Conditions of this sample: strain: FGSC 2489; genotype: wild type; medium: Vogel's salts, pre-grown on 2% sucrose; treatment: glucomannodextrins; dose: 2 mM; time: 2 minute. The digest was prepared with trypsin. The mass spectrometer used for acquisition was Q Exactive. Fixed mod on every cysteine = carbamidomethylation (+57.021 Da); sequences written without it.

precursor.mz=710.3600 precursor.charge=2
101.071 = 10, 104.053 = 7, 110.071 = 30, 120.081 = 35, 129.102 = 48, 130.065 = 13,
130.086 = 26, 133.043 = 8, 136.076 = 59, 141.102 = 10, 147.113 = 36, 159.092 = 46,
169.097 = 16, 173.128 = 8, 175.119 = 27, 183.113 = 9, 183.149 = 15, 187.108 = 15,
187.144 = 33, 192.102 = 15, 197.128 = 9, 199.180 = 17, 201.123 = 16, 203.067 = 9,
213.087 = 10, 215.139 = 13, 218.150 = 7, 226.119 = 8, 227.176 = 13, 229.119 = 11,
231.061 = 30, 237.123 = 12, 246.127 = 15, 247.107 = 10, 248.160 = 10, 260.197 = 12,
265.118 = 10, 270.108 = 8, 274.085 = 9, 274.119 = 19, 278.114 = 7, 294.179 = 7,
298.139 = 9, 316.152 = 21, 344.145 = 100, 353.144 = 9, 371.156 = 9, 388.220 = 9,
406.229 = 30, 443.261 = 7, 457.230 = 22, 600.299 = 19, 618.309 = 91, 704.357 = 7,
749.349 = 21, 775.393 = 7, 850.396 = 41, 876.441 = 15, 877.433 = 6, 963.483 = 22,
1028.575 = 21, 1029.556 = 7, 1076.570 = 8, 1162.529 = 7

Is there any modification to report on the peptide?
The answer is no.

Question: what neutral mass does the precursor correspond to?
Subtract 1.00728 from the m/z and multiply the result by 2: 1418.705 Da.

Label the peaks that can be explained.
147.113	y1
248.160	y2
406.229	y4
618.309	y6
749.349	y7
850.396	y8
963.483	y9
1076.570	y10
231.061	b2
344.145	b3
457.230	b4
129.102	y1-H2O
130.086	y1-NH3
388.220	y4-H2O
600.299	y6-H2O
203.067	a2
316.152	a3
187.144	internal-IT-CO
197.128	internal-IT-H2O
199.180	internal-IL-CO
201.123	internal-DI-CO
213.087	internal-PD
215.139	internal-IT
227.176	internal-IL
229.119	internal-DI
270.108	internal-PDG
371.156	internal-PDGT
104.053	M immonium

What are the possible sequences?
1. DDILITMPDGTTK [90%]

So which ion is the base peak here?
The ion at m/z 344.145 is b3, corresponding to the first 3 residues (DDI), charge 1+.

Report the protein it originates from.
threonine--tRNA ligase (NCU02380, V5IKE8), residues 77 to 89.